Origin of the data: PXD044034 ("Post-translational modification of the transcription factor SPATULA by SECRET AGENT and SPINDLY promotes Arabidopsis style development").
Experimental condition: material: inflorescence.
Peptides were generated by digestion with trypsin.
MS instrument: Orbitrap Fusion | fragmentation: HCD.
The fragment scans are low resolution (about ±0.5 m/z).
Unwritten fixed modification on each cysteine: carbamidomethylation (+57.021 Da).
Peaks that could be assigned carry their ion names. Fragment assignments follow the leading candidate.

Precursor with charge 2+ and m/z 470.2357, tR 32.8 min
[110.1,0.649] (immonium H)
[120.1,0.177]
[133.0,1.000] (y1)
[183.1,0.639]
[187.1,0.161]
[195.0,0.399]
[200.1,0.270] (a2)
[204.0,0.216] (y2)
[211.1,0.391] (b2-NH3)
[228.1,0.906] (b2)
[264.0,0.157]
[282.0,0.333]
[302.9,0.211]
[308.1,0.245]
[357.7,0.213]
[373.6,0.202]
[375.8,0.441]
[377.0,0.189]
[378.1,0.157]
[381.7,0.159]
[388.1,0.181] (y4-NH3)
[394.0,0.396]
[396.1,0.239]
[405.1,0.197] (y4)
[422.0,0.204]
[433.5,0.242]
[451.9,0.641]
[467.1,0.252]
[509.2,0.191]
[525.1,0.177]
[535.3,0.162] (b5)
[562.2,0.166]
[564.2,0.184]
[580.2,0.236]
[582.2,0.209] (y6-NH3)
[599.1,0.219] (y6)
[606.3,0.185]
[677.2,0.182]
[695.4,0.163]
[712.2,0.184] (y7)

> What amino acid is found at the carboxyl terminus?
N, asparagine.

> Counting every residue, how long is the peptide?
Number of residues: 9.

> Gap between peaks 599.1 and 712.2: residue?
That is a gap of 113.1, so it matches leucine or isoleucine (L/I) (residue mass 113.1).

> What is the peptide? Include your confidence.
* LNIGHSNAN, probability 99%

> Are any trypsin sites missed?
No, none.

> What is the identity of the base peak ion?
m/z 133.0: y1, the last residue (N), charge 1+.